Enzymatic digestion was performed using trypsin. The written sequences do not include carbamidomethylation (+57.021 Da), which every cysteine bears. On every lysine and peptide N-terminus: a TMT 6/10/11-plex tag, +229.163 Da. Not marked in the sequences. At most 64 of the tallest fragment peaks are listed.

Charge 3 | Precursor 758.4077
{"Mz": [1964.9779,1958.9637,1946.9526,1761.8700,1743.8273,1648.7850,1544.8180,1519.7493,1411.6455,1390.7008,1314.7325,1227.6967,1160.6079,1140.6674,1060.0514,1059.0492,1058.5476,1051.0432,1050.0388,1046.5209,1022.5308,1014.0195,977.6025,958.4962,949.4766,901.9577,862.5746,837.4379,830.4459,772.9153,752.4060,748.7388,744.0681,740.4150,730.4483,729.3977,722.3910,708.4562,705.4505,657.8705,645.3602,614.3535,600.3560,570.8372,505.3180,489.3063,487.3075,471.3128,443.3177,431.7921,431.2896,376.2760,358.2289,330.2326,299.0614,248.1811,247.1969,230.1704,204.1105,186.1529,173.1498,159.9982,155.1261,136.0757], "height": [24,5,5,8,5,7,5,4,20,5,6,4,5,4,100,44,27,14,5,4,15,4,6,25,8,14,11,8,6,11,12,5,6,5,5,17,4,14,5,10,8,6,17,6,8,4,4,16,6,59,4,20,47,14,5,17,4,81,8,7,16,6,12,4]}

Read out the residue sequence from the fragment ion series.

Precursor at m/z 758.4077 and 3+, hence neutral mass 2272.201 Da.

Reading from the C-terminal end, the y series starts at water plus a proton (19.018):
y1 376.2760: +357.2582 = K(+229.16)
y2 505.3180: +129.0420 = E
y3 862.5746: +357.2566 = K(+229.16)
y4 977.6025: +115.0279 = D
y5 1140.6674: +163.0649 = Y
y6 1227.6967: +87.0293 = S
y7 1314.7325: +87.0358 = S
y9 1544.8180: +230.0855 = a gap consistent with E + T
Subtracting the last y ion from MH+: 728.39 = an unresolved gap

b-ion ladder, read starting at the N-terminus, from a single proton (1.007):
b1 358.2289: +357.2216 = Q with the terminal +229.16
b2 471.3128: +113.0839 = L/I
b3 600.3560: +129.0432 = E
b4 729.3977: +129.0417 = E
b5 830.4459: +101.0482 = T
b7 1046.5209: +216.0750 = a gap consistent with D + T, or E + S
b ion 1411.6455: +365.1246 = an unresolved gap
Difference between MH+ less water and the last b ion: 843.55 = an unresolved gap

From b 830.4459, y 1314.7325 and the neutral mass: 129.04 = E

matched_peptide = QIEETESSYDKEK; calculated_mass = 2272.204 Da. Caveat: nothing in these steps tells L from I.

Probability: 99%
Peak labels:
Y immonium 136.0757
tag ion 230.1704
a1 330.2326
b1 358.2289
y1 376.2760
y3++ 431.7921
a2 443.3177
b2 471.3128
y2-H2O 487.3075
y4++ 489.3063
y2 505.3180
y5++ 570.8372
b3 600.3560
y6++ 614.3535
y7++ 657.8705
y8++ 722.3910
b4 729.3977
precursor-H2O+++ 752.4060
y9++ 772.9153
b5 830.4459
y10++ 837.4379
y3 862.5746
y11++ 901.9577
b12++ 949.4766
y12++ 958.4962
y4 977.6025
b7 1046.5209
y5 1140.6674
y6 1227.6967
y7 1314.7325
b10 1411.6455
y9 1544.8180